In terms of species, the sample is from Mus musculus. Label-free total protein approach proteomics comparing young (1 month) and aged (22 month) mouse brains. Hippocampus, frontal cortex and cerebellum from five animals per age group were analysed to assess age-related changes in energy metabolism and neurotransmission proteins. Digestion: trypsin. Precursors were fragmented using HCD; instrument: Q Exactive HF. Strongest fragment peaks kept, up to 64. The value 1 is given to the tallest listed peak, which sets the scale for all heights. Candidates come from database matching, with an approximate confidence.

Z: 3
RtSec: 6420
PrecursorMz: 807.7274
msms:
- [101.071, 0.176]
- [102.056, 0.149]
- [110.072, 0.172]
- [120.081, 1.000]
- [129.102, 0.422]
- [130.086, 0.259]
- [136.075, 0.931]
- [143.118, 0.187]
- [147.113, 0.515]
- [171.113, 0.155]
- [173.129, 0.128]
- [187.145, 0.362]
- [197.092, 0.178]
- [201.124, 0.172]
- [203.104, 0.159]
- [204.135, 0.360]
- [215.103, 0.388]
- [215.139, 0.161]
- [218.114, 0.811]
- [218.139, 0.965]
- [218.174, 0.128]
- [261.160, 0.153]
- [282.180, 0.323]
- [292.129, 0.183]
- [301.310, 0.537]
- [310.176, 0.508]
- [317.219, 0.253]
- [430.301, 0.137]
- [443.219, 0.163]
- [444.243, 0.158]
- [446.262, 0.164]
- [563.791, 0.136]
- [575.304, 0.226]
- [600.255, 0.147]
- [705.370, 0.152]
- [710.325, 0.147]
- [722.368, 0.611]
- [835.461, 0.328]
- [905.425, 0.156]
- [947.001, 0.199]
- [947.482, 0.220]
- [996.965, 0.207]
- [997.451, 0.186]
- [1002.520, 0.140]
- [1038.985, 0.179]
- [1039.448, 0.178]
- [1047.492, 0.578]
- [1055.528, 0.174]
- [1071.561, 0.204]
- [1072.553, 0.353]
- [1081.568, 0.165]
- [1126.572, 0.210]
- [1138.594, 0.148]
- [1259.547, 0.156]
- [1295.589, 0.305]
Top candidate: [Acetyl]-ATITCTRFTEEYQLFEELGK 0.99
Mods: acetylation on the N-terminus | Formula: C108H165N25O36S | Precursor error: +1.4 ppm | Bond coverage: 11 of 19 | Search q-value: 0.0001 | From protein: Calcium/calmodulin-dependent protein kinase type II subunit alpha (Camk2a, P11798)
Assignments: 101.071 = Imm-Q, 102.056 = Imm-E, 120.081 = Imm-F, 129.102 = y1-H2O, 130.086 = y1-NH3, 136.075 = Imm-Y, 143.118 = int. LG-CO, 147.113 = y1, 171.113 = int. LG, 187.145 = int. TI-CO, 197.092 = b2-H2O, 204.135 = y2, 215.103 = b2, 215.139 = int. TI, 261.160 = int. LF, 292.129 = int. YQ, 310.176 = b3-H2O, 317.219 = y3, 446.262 = y4, 563.791 = y9^2, 575.304 = y5, 722.368 = y6, 835.461 = y7, 996.965 = y16^2, 1038.985 = y17-NH3^2, 1047.492 = y17^2, 1126.572 = y9, 1295.589 = b11